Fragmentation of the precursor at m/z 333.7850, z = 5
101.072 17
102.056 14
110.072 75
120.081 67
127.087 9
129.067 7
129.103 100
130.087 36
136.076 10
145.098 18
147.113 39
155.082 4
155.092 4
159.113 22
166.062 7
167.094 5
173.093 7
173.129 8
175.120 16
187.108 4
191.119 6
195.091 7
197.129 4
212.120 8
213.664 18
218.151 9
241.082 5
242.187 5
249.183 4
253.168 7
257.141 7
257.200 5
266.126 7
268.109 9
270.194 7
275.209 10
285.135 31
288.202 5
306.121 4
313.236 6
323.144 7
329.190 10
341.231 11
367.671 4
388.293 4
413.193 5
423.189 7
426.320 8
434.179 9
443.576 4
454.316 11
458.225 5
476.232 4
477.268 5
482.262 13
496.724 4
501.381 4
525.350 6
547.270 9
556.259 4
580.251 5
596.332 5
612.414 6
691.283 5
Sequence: TAFHQEQGHQLLKK
ID confidence: 90%
Elemental formula: C74H117N23O21
Precursor mass error: +5.5 ppm
Intensity explained: 53%
Cleavages seen: 5 of 13
Protein's organism: Homo sapiens
Order taken from the database: T1-A2, F3-Q10
Identified fragments: 101.072 imm(Q); 102.056 imm(E); 110.072 imm(H); 120.081 imm(F); 129.103 y1-H2O; 130.087 y1-NH3; 145.098 a2; 147.113 y1; 155.082 b2-H2O; 173.093 b2; 257.200 y2-H2O; 275.209 y2; 388.293 y3; 413.193 int. FHQ; 501.381 y4; 596.332 y10-NH3++; 612.414 y5-NH3

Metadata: The sample under study is from Homo sapiens. Sample conditions: material: cell line; strain: OVCA433. Proteins were proteolysed with trypsin. The technique used to fragment the peptides was HCD.